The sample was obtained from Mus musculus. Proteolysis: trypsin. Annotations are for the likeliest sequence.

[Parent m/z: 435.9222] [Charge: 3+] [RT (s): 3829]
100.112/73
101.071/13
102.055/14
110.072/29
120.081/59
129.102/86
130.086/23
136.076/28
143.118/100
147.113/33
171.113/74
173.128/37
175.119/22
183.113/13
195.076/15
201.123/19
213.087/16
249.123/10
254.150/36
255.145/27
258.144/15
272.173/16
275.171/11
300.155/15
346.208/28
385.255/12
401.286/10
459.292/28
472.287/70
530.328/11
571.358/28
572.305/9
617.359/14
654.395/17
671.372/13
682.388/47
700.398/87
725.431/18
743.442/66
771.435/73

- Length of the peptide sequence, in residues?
  A total of 12 residues.

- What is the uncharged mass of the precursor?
  Neutral mass = 3 × (m/z − 1.00728) = 1304.745 Da.

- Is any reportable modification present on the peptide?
  No modifications to list.

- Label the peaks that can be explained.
  101.071 Imm-Q; 120.081 Imm-F; 129.102 y1-H2O; 130.086 y1-NH3; 147.113 y1; 258.144 y2-NH3; 275.171 y2; 346.208 y3; 459.292 y4; 530.328 y5; 617.359 y6

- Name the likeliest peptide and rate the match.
  VKVTFNSALAQK
Probability correct: 0.99